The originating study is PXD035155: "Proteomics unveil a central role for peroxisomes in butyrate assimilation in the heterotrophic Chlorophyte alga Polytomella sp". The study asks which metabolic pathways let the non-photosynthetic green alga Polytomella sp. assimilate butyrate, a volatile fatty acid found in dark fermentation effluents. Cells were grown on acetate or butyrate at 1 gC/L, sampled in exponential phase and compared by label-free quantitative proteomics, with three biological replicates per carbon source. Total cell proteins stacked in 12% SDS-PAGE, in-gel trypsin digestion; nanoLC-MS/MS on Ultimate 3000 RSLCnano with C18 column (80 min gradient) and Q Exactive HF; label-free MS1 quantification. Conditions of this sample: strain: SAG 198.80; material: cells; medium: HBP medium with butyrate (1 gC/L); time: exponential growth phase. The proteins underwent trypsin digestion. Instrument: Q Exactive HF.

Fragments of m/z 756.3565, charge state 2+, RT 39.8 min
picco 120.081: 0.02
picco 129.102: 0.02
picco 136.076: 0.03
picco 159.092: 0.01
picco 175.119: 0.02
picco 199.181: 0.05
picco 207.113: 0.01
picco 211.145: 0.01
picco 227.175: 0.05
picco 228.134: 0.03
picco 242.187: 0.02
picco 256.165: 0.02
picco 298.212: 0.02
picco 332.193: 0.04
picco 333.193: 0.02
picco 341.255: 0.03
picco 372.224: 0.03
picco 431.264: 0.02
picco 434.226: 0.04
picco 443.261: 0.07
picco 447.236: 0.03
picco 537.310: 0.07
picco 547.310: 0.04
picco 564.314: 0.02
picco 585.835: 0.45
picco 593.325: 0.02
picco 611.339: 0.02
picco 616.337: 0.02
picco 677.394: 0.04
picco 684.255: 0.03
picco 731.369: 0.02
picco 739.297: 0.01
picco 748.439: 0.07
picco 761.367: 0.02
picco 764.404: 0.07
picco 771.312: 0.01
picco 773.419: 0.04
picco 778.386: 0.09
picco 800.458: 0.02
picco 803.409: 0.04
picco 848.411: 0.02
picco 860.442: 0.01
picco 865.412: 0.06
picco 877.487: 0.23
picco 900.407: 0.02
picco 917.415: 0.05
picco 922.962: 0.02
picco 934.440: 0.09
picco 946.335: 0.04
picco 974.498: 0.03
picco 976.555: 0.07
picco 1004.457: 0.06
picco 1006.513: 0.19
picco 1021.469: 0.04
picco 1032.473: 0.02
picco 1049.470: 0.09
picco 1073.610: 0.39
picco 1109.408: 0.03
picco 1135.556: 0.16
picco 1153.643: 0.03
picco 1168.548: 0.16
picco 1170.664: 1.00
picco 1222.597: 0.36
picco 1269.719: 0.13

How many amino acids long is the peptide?
13 amino acid residues.

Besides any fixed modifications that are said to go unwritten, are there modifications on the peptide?
No, none.

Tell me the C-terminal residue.
Residue: arginine (R).

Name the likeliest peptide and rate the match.
TGMSEEEALEFIR (prob. 0.99)

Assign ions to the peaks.
175.119 is y1, 564.314 is y4, 677.394 is y5, 748.439 is y6, 877.487 is y7, 1006.513 is y8, 1135.556 is y9, 1222.597 is y10, 860.442 is y7-NH3, 120.081 is imm F

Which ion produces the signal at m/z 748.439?
Peak at m/z 748.439, assigned y6: the last 6 residues (ALEFIR), charge 1+.

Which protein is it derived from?
Proteasome subunit beta (PPAR00522_LOCUS15310, A0A7S0VE54, Polytomella parva), residues 160 to 172.

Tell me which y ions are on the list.
y1, y4, y5, y6, y7, y8, y9 and y10.

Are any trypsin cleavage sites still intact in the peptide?
None were missed.